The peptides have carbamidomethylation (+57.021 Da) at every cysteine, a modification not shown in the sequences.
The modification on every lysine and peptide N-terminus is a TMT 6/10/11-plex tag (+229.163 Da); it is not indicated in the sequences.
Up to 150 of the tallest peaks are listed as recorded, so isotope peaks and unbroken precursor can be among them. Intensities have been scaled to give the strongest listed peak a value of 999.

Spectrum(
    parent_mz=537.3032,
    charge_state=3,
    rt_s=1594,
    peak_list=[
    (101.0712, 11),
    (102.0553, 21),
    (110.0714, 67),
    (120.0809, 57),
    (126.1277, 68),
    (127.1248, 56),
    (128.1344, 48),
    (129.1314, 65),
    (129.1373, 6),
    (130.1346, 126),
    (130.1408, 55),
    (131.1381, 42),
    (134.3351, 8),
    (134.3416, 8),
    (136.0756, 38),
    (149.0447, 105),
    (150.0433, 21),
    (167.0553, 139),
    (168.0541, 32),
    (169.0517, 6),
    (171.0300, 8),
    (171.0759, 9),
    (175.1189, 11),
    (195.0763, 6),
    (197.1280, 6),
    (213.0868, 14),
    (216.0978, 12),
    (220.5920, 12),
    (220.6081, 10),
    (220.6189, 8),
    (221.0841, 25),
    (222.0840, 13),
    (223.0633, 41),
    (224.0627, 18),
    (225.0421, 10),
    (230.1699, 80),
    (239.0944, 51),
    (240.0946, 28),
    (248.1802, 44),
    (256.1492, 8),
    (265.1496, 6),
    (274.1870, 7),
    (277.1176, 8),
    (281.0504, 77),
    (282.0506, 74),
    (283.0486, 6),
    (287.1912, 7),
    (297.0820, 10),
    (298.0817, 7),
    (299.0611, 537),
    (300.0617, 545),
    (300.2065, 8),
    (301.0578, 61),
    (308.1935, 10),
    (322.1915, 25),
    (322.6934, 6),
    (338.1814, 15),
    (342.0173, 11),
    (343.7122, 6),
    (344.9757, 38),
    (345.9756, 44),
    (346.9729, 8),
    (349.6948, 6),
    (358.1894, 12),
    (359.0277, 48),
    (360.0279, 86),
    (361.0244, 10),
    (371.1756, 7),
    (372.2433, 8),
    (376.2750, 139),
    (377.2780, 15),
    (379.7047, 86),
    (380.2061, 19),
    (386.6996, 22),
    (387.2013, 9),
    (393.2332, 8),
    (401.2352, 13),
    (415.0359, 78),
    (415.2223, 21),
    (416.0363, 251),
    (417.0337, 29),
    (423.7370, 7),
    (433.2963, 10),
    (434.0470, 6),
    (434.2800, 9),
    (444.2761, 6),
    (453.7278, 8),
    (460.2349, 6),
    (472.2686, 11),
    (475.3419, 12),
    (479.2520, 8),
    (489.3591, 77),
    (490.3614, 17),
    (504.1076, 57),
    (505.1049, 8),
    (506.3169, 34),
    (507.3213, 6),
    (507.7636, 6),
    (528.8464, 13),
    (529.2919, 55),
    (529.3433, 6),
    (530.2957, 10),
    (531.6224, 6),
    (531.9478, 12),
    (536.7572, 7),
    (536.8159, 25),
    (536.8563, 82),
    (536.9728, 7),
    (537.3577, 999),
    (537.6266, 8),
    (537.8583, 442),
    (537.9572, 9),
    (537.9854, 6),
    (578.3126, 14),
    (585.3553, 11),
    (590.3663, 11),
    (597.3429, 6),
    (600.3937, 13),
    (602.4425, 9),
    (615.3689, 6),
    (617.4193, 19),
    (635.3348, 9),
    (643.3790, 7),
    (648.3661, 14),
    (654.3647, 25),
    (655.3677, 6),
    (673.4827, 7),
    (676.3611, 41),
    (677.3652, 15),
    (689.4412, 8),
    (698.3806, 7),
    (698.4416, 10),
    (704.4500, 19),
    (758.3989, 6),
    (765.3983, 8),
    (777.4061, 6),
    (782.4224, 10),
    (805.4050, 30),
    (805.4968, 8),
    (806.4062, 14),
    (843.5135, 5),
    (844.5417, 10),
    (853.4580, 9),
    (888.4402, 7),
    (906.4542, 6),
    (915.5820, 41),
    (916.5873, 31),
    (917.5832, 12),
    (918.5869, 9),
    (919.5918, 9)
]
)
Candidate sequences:
#1 GNAGFETSQIK (fairly confident)
Modified residues: only the fixed ones; Formula: C65[13C]8H118N16[15N]2O22; Monoisotopic mass: 1608.8877 Da; Precursor error: +0.0 ppm; Intensity explained: 19%; Cleavages seen: 10 of 10; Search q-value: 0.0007; Residues the ladder does not order: none
What each peak is: 101.0712 immonium Q, 102.0553 immonium E, 120.0809 immonium F, 126.1277 tag reporter, 127.1248 tag reporter, 128.1344 tag reporter, 129.1314 tag reporter, 129.1373 tag reporter, 130.1346 tag reporter, 130.1408 tag reporter, 131.1381 tag reporter, 230.1699 tag ion, 287.1912 b1, 376.2750 y1, 377.2780 y1 isotope, 401.2352 b2, 444.2761 a3, 472.2686 b3, 489.3591 y2, 490.3614 y2 isotope, 529.2919 b4, 530.2957 b4 isotope, 531.6224 parent-17^3+, 600.3937 y3-17, 617.4193 y3, 648.3661 a5, 676.3611 b5, 677.3652 b5 isotope, 704.4500 y4, 777.4061 a6, 805.4050 b6, 805.4968 y5, 806.4062 b6 isotope, 888.4402 b7-18, 906.4542 b7

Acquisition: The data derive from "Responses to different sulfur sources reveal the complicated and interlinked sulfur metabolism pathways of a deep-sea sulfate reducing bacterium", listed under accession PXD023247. Sample species: Oceanidesulfovibrio marinus. Digestion of the proteins employed trypsin. Note that the data were acquired on Q Exactive Plus with HCD fragmentation.